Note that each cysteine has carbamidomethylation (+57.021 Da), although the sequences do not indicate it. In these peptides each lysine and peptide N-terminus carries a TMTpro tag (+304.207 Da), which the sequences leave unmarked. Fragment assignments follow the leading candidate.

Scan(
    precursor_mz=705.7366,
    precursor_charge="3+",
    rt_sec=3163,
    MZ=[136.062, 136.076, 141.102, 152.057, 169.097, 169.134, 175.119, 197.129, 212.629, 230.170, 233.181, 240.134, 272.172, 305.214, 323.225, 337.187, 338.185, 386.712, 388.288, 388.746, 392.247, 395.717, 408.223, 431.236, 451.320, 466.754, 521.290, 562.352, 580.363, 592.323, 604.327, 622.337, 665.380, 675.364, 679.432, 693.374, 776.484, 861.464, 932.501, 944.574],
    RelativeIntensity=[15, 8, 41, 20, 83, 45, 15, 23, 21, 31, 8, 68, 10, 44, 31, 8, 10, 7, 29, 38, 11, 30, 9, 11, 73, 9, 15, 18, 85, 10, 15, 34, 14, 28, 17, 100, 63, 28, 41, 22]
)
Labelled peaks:
| m/z | ion |
|---|---|
| 451.320 | y1+ |
| 580.363 | y2+ |
| 679.432 | y3+ |
| 776.484 | y4+ |
| 388.746 | y4++ |
| 944.574 | y6+ |
| 392.247 | b1+ |
| 521.290 | b2+ |
| 622.337 | b3+ |
| 693.374 | b4+ |
| 861.464 | b6+ |
| 932.501 | b7+ |
| 562.352 | y2-H2O+ |
| 604.327 | b3-H2O+ |
| 675.364 | b4-H2O+ |
| 665.380 | a4+ |
| 141.102 | internal AP-CO |
| 169.097 | internal AP |
| 169.134 | internal PV-CO |
| 197.129 | internal PV |
| 240.134 | internal APA |
| 337.187 | internal PAAP |
| 408.223 | internal PAAPA |
| 305.214 | whole tag |
Rank 1: SETAPAAPAAPAPVEK, 0.99
Formula: C82[13C]14H157N19[15N]4O29
Calculated monoisotopic mass: 2114.1869 Da
Backbone bonds with an ion: 11 of 15
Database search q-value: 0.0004
From protein: Histone H1.3 (H1-3, P43277)
Position in protein: 2-17
Precursor neutral mass: 2114.188 Da
Order taken from the database: P5-A6, P8-A10, P11-A12

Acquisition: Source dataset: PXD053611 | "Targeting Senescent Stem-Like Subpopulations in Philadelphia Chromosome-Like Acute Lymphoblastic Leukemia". Source organism: Mus musculus. Cells were lysed, digested, desalted and labelled with TMT16, then pooled. The pool was separated by high-pH HPLC into 40 fractions concatenated to 20. Phosphopeptides were enriched with TiO2 and analysed on a Q Exactive HF. The sample: run type: fraction series; material: leukemia cells from xenograft; health: CRLF2-rearranged Ph-like B-cell acute lymphoblastic leukemia; treatment: ruxolitinib in vivo; extract: TiO2 phosphopeptide enrichment; mixed channels: ruxolitinib 0, 3, 7, 28, 56 days in two xenograft models; fraction: 11. Proteins were subjected to digestion with trypsin. Fragment spectra were generated by HCD and measured on Q Exactive HF.